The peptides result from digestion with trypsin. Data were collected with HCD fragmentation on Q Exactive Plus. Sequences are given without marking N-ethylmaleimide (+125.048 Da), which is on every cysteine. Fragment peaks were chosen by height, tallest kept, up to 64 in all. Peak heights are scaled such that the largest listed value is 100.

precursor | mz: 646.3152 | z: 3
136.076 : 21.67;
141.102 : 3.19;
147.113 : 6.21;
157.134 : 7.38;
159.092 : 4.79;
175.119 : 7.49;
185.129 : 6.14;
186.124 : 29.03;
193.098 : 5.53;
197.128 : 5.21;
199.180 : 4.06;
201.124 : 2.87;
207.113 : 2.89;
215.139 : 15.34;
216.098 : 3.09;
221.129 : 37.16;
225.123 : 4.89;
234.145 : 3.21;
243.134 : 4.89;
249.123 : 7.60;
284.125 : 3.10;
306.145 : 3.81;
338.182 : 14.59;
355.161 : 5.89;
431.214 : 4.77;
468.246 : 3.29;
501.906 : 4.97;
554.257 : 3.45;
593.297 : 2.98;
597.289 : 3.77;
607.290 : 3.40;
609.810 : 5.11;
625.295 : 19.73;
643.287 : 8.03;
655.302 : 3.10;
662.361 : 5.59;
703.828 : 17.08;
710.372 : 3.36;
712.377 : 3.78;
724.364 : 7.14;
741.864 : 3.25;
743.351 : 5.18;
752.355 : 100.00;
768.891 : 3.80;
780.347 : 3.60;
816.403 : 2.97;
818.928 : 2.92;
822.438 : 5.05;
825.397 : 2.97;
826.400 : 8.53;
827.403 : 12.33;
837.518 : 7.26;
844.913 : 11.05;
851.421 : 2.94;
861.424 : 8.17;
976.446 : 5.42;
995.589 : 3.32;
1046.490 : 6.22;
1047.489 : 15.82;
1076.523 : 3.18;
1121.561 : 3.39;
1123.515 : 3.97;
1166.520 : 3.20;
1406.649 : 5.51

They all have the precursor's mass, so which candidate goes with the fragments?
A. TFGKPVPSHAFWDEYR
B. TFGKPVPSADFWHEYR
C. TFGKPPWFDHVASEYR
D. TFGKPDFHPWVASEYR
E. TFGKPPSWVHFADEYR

The peptide is TFGKPPWFDHVASEYR (C). A count of matched b and y ions gives 10 for A, 10 for B, 19 for C, 13 for D and 10 for E.

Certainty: confident
Fragment annotation: 136.076 (Y immonium) | 159.092 (W immonium) | 175.119 (y1) | 186.124 (internal GK) | 221.129 (a2) | 249.123 (b2) | 306.145 (b3) | 338.182 (y2) | 431.214 (y7(2+)) | 554.257 (y4) | 607.290 (b10(2+)) | 625.295 (y5) | 643.287 (internal PPWFD) | 655.302 (y10(2+)) | 703.828 (y11(2+)) | 724.364 (y6) | 743.351 (y12-H2O(2+)) | 752.355 (y12(2+)) | 780.347 (internal PPWFDH) | 816.403 (y13(2+)) | 844.913 (y14(2+)) | 861.424 (y7) | 976.446 (y8) | 1076.523 (b9) | 1123.515 (y9) | 1406.649 (y11)